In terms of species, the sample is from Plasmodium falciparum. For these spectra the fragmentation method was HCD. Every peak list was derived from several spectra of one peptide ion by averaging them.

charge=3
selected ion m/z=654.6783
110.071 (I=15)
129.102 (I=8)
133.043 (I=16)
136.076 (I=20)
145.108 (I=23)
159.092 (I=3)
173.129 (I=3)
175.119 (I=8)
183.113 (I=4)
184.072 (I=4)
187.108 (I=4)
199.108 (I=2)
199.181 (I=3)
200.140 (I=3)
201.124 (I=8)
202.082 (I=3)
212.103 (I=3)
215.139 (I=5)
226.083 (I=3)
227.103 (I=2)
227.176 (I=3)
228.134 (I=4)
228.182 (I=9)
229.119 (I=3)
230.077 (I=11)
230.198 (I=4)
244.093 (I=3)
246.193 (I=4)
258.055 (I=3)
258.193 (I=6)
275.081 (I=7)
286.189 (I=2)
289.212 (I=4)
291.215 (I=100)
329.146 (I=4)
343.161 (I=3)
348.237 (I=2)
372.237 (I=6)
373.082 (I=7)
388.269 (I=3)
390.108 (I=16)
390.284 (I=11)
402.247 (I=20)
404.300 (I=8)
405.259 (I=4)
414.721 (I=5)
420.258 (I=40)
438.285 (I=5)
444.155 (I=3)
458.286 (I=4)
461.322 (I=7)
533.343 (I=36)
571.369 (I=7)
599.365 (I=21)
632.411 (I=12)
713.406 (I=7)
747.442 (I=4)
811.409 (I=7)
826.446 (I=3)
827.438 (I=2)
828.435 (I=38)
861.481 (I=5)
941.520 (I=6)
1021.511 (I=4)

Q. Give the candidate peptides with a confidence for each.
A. (itraq4)-INNINDIC(cam)NDVIEK(itraq4) (prob. 99%)

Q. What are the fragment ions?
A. 133.043 [immonium C(cam)]; 145.108 [intact tag]; 200.140 [internal NI-CO]; 201.124 [internal DI-CO]; 202.082 [internal ND-CO]; 228.134 [internal NI]; 229.119 [internal DI]; 230.077 [internal ND]; 230.198 [a1+]; 258.193 [b1+]; 275.081 [internal C(cam)N]; 291.215 [y1+]; 329.146 [internal NDV]; 343.161 [internal IND]; 372.237 [b2+]; 390.108 [internal C(cam)ND]; 402.247 [y2-H2O+]; 420.258 [y2+]; 458.286 [a3+]; 533.343 [y3+]; 571.369 [a4+]; 599.365 [b4+]; 632.411 [y4+]; 713.406 [b5+]; 747.442 [y5+]; 811.409 [b6-NH3+]; 828.435 [b6+]; 861.481 [y6+]; 941.520 [b7+]; 1021.511 [y7+]